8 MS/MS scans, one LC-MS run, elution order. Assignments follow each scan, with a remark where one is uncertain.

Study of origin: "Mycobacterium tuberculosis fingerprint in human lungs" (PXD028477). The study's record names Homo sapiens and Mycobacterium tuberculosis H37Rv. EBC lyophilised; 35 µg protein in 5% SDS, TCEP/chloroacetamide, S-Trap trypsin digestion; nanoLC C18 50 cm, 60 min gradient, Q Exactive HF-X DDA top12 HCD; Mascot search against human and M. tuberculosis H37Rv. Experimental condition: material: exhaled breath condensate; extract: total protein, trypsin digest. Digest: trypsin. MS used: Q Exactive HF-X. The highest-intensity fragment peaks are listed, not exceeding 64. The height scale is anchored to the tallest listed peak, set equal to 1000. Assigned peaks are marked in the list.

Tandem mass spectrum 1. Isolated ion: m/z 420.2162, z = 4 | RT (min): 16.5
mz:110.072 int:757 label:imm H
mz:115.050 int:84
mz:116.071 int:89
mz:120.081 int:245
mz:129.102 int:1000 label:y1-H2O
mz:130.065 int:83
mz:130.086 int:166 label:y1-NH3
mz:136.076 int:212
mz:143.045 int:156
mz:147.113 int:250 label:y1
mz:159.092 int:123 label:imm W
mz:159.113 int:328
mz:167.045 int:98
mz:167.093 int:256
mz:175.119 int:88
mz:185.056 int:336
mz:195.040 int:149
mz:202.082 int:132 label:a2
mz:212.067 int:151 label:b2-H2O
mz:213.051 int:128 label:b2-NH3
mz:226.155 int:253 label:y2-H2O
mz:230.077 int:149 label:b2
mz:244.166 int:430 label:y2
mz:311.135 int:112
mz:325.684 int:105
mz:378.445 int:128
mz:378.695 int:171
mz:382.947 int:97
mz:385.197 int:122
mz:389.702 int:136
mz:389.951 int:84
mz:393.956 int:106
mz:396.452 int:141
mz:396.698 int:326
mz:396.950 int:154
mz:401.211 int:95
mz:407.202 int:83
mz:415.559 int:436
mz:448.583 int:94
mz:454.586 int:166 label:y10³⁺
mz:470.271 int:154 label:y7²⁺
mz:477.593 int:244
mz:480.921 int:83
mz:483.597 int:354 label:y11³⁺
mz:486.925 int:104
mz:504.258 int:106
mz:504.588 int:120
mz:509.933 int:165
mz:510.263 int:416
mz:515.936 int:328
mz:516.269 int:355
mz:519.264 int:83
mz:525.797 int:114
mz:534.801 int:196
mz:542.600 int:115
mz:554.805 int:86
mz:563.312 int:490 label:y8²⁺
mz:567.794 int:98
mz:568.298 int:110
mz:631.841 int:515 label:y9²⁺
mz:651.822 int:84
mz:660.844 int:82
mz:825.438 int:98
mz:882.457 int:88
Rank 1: DNSVHWERPQK[Carbamidomethyl]PK
Posterior probability: 0.70
Other possibilities: DNSVHWE[Carbamidomethyl]RPQKPK, 0.05

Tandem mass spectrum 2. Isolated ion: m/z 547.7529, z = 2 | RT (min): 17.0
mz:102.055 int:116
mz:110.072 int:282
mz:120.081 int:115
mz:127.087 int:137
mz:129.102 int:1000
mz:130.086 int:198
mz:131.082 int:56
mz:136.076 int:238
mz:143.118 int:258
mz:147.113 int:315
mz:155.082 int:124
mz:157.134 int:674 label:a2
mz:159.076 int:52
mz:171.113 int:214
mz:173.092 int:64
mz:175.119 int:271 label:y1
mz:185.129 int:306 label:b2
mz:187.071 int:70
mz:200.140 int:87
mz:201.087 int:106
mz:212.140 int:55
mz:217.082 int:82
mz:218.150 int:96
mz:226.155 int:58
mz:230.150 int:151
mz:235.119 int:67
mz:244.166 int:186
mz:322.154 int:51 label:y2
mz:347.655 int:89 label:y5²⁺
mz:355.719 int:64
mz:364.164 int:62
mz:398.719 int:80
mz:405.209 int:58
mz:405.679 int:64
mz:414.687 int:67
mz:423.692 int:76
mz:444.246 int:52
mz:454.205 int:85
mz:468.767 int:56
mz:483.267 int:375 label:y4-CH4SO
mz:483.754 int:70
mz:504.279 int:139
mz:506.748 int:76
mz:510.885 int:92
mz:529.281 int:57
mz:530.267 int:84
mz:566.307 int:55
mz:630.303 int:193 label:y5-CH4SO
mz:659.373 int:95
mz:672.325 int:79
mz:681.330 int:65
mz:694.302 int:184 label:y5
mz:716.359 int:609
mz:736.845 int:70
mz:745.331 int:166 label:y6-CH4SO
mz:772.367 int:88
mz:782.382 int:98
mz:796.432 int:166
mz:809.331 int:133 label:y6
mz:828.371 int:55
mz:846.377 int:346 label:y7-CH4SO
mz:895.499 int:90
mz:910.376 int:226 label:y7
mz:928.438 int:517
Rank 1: ALTDM[Oxidation]PQM[Oxidation]R
Posterior probability: 0.65

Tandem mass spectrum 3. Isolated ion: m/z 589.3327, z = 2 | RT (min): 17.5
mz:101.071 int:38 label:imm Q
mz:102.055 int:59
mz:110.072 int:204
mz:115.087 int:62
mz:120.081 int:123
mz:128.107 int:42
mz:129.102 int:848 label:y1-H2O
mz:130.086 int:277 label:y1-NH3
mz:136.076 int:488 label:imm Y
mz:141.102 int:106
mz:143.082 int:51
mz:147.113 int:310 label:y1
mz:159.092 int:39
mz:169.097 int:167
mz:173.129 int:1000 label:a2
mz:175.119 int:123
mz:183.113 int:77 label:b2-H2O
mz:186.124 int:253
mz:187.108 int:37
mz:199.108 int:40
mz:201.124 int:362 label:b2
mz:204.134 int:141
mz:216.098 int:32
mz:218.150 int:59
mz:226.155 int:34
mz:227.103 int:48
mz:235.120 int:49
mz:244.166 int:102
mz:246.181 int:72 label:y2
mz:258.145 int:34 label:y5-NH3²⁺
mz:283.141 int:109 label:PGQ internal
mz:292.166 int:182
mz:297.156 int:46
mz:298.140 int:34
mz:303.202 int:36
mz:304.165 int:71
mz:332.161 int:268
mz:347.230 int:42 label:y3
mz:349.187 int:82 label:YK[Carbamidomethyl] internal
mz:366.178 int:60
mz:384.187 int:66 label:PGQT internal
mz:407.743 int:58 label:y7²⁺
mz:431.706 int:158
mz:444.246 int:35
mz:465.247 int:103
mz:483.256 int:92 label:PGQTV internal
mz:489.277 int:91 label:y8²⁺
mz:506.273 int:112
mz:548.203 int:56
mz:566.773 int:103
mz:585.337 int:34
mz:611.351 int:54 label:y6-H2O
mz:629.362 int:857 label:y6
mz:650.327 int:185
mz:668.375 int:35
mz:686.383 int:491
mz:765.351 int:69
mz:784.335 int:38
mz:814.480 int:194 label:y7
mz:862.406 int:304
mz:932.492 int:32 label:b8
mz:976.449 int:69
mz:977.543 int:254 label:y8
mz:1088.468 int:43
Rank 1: SIYK[Carbamidomethyl]PGQTVK
Posterior probability: 0.70

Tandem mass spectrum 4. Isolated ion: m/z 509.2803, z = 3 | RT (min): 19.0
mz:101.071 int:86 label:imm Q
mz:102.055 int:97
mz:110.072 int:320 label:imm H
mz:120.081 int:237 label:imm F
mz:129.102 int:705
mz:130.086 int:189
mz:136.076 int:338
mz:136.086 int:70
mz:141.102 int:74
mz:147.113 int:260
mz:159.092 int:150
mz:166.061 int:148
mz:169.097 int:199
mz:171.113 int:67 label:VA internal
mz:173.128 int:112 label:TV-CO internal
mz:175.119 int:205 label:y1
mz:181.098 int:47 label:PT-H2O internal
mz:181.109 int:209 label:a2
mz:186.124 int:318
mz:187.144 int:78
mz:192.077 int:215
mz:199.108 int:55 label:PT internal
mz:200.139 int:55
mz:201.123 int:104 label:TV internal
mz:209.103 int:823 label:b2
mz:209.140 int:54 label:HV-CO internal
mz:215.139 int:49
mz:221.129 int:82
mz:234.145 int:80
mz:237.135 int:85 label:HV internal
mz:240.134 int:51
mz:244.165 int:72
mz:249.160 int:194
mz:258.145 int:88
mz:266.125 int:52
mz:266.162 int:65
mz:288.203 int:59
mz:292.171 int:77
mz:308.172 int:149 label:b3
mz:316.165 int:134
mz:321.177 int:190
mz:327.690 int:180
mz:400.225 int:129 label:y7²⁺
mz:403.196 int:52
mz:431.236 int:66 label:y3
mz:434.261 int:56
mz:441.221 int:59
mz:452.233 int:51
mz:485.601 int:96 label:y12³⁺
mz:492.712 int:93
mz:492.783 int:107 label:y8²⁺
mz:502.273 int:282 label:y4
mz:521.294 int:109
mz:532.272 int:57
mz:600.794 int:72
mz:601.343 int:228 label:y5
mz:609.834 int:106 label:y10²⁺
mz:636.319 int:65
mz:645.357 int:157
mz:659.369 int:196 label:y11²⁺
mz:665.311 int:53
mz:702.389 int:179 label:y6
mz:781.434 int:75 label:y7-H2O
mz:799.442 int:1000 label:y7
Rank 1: AHVSFK[Carbamidomethyl]PTVAQQR
Posterior probability: 0.75

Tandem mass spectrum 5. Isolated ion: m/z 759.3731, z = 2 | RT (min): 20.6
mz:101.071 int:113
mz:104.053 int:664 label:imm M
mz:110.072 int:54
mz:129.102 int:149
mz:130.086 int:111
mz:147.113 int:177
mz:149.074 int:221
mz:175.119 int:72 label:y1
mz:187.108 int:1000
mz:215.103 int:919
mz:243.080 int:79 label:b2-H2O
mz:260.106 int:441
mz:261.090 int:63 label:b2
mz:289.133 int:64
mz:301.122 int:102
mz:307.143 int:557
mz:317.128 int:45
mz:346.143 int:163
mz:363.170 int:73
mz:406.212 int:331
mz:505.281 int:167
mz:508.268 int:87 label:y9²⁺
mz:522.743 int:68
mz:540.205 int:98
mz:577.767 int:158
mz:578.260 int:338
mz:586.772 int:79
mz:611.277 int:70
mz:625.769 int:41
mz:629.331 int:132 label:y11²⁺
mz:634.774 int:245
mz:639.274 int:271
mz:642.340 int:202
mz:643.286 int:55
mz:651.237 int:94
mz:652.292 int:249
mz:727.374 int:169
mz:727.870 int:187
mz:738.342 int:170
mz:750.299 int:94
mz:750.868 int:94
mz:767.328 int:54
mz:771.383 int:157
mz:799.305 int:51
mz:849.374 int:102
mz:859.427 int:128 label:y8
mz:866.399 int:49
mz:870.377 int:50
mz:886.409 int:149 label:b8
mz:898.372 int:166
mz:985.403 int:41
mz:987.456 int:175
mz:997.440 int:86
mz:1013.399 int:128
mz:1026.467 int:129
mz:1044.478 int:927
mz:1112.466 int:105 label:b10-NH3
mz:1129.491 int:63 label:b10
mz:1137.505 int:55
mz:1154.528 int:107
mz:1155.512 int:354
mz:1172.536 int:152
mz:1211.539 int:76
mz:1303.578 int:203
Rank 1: MELERP[Oxidation]GGNEITR
Posterior probability: 0.40

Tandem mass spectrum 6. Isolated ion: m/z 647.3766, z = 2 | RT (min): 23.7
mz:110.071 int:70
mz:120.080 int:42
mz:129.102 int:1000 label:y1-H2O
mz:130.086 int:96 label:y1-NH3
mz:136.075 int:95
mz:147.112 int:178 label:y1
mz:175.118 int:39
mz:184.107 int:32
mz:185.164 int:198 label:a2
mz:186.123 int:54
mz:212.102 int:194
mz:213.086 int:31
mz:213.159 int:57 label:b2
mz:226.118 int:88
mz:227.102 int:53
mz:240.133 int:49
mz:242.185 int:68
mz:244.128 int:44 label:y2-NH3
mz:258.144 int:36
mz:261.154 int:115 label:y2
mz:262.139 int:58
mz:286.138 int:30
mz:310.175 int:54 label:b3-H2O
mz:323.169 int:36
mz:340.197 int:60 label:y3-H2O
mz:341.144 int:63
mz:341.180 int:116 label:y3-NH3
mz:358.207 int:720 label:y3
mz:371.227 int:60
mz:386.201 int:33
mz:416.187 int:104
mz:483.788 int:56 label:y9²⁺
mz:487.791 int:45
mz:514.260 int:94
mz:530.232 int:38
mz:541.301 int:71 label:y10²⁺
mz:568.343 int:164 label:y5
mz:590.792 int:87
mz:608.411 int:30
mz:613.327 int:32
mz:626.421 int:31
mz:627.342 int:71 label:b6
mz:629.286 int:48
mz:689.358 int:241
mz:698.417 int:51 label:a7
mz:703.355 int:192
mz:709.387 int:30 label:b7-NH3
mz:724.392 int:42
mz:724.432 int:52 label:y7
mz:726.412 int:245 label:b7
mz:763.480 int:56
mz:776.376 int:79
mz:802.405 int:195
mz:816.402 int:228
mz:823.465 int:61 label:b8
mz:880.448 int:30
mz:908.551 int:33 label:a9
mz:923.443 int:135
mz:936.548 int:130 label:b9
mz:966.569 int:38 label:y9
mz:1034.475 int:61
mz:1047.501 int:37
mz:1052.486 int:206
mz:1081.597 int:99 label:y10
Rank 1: LVDGK[Carbamidomethyl]GVPIPNK
Posterior probability: 0.75

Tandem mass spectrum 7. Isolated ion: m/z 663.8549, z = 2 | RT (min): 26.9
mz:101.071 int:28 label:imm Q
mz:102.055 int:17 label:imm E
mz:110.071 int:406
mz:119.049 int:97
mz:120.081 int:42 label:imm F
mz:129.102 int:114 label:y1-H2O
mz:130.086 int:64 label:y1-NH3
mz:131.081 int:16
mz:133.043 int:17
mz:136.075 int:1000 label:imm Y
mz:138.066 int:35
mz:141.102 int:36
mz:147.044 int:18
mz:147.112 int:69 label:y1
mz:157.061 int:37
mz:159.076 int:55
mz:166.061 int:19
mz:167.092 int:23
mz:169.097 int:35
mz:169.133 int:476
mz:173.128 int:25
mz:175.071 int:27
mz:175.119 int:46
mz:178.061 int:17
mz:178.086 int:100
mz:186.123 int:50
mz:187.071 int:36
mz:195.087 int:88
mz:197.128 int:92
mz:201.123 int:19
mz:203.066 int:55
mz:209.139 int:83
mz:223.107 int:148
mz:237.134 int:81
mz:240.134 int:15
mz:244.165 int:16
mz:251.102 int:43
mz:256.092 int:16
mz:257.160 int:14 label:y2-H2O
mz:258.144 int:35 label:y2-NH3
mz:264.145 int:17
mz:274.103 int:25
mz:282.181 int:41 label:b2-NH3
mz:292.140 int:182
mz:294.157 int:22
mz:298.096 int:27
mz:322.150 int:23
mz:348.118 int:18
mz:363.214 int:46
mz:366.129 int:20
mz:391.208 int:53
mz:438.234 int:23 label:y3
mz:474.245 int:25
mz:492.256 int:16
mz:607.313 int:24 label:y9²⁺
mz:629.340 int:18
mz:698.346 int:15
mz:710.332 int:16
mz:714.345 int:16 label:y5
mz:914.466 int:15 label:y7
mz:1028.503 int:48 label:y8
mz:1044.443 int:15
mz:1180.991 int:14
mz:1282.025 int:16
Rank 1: LK[Carbamidomethyl]NSLFEYQK
Posterior probability: 0.70

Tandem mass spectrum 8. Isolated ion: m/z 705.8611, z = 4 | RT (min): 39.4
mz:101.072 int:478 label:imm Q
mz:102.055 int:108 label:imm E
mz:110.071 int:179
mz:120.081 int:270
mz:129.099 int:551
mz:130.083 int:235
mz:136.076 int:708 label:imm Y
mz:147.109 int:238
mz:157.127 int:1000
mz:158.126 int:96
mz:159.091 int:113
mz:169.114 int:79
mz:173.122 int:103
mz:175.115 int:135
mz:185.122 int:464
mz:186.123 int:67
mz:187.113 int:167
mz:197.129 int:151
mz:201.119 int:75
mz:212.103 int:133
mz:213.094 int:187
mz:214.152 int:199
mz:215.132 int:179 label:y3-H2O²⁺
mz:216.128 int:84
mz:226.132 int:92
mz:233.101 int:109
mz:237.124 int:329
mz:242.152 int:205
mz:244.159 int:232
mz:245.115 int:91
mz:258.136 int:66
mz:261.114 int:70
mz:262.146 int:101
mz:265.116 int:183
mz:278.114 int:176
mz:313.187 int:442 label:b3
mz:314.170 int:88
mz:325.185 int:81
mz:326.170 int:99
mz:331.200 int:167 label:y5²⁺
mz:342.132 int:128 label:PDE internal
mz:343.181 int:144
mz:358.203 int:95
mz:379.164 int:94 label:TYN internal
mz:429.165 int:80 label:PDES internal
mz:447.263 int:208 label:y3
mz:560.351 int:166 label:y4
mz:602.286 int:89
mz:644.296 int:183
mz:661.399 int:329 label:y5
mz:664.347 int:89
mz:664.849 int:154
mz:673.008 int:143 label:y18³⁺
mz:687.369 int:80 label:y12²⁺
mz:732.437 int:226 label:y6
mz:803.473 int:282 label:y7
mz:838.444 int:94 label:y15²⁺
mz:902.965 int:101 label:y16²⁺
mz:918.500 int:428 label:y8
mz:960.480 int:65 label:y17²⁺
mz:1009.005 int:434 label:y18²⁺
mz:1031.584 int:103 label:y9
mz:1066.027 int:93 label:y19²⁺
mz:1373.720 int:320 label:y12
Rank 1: AIQLTYNPDESSKPNMIDAATLK[Carbamidomethyl]SR
Posterior probability: 0.75